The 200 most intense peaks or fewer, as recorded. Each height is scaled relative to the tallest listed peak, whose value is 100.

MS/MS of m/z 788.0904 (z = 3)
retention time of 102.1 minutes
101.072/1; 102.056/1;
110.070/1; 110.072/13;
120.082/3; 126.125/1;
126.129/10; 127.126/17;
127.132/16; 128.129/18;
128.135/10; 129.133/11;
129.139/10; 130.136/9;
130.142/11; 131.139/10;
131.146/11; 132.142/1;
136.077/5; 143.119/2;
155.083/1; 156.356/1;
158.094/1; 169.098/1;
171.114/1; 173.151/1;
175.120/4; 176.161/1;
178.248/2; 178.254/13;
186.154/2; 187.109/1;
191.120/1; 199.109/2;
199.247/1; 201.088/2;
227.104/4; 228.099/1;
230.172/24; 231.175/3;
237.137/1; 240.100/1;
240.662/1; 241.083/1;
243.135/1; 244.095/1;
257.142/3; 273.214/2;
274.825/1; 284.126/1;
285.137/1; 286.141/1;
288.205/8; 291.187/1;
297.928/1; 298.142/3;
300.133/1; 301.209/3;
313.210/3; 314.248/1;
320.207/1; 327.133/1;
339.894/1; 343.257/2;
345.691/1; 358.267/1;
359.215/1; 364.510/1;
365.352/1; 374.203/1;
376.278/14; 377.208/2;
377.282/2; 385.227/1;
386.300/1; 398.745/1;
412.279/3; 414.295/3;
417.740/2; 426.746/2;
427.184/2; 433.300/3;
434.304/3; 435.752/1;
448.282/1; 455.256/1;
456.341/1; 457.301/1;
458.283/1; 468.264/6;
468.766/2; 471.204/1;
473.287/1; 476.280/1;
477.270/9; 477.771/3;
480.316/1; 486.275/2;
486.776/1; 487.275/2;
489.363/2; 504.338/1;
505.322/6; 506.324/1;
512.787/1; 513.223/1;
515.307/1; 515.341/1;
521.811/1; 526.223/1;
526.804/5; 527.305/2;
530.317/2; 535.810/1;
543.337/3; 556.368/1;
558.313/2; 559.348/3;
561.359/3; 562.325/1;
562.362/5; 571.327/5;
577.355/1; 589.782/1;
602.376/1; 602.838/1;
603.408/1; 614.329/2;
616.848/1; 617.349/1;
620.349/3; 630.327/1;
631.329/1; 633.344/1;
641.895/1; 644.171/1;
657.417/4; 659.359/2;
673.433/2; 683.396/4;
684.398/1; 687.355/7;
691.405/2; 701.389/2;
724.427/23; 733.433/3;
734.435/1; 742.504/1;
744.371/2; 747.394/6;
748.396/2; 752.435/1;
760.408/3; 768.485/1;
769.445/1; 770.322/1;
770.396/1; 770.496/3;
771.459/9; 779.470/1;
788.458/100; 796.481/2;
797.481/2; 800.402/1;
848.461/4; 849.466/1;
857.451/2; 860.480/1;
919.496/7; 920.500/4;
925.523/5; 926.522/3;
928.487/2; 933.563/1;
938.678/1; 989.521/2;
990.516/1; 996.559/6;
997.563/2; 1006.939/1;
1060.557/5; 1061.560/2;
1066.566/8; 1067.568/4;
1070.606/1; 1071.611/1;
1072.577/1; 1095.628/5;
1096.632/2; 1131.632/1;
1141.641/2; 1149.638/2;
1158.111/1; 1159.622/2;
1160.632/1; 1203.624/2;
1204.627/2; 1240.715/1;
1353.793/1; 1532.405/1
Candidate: (tmt)-ALEM(ox)GLEAVHFADLDEK(tmt)
Confidence: confident, 99%
PTMs: a TMT 6/10/11-plex tag on the N-terminus, oxidation on M4 and a TMT 6/10/11-plex tag on K17; Mass error: +8.5 ppm; Intensity explained: 46%; Bonds covered: 15 of 16; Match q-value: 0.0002; Species: Desulfitobacterium hafniense; Neutral mass: 2361.249 Da; Order not fixed by the main ion series: M4-G5
Peak annotations:
230.172: intact tag
128.129: tag reporter
127.126: tag reporter
127.132: tag reporter
376.278: y1
110.072: immonium H
130.142: tag reporter
131.146: tag reporter
129.133: tag reporter
129.139: tag reporter
131.139: tag reporter
126.129: tag reporter
128.135: tag reporter
130.136: tag reporter
1066.566: y7
919.496: y6
996.559: b8-CH4SO
505.322: y2
747.394: b5
925.523: b7-CH4SO
1095.628: b9-CH4SO
1060.557: b8
683.396: b5-CH4SO
920.500: y6 isotope
1067.568: y7 isotope
848.461: y5
120.082: immonium F
733.433: y4
543.337: b3
926.522: b7-CH4SO isotope
231.175: intact tag isotope
301.209: b1
620.349: y3
414.295: b2
989.521: b7
1096.632: b9-CH4SO isotope
796.481: b6-CH4SO
1203.624: y8
748.396: b5 isotope
1204.627: y8 isotope
1061.560: b8 isotope
1159.622: b9
997.563: b8-CH4SO isotope
273.214: a1
377.282: y1 isotope
797.481: b6-CH4SO isotope
1160.632: b9 isotope
849.466: y5 isotope
515.341: a3
102.056: immonium E
734.435: y4 isotope
860.480: b6
684.398: b5-CH4SO isotope
386.300: a2
506.324: y2 isotope
990.516: b7 isotope
358.267: y1-H2O
471.204: int(HFAD)
1131.632: a9
126.125: tag reporter
132.142: tag reporter isotope

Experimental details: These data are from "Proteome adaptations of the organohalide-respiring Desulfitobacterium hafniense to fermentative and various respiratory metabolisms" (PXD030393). The biological source of the sample is Desulfitobacterium hafniense DCB-2. Experimental condition: strain: DCB-2; material: cells; extract: OFF-Gel peptide fraction; fraction: 01. Protease: trypsin. Instrument: Orbitrap Fusion Lumos; fragmentation: HCD.